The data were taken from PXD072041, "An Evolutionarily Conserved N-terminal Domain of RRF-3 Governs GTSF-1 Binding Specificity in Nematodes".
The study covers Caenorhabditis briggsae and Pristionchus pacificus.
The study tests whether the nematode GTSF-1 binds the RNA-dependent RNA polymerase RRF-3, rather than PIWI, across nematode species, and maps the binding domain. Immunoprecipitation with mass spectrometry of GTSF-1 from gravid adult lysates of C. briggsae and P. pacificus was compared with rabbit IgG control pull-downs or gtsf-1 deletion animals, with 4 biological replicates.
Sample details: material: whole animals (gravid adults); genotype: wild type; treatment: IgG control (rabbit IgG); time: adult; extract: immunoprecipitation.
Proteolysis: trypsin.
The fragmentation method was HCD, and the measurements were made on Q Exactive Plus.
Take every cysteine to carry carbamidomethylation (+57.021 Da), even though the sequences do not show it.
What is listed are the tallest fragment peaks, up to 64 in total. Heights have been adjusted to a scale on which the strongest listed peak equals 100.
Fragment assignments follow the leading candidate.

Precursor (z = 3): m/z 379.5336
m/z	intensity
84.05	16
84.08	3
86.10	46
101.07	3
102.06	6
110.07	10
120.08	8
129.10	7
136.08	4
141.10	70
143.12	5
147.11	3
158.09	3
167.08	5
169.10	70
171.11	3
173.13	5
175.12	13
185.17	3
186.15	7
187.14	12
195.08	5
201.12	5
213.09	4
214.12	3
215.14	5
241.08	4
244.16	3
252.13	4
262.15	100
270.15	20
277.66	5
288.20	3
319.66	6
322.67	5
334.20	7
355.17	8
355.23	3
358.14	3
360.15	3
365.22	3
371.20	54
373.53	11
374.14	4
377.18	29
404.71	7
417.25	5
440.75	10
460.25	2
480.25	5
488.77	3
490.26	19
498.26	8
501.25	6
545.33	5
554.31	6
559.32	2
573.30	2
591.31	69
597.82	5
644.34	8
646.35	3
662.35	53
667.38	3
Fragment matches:
- y1 +R, 175.12
- y3 +YY, 501.25
- y4++ +H, 319.66
- y5++ +A, 355.17
- y6++ +V, 404.71
- y1-NH3, 158.09
- a1, 101.07
- prec-H2O+++, 373.53
- Q-NH3 immonium, 84.05
- L/I immonium, 86.10
- H immonium, 110.07
- Y immonium, 136.08
Rank 1: QSIVAHYYR
Assignment confidence: likely
Not ruled out: none in contention
Neutral mass: 1135.579 Da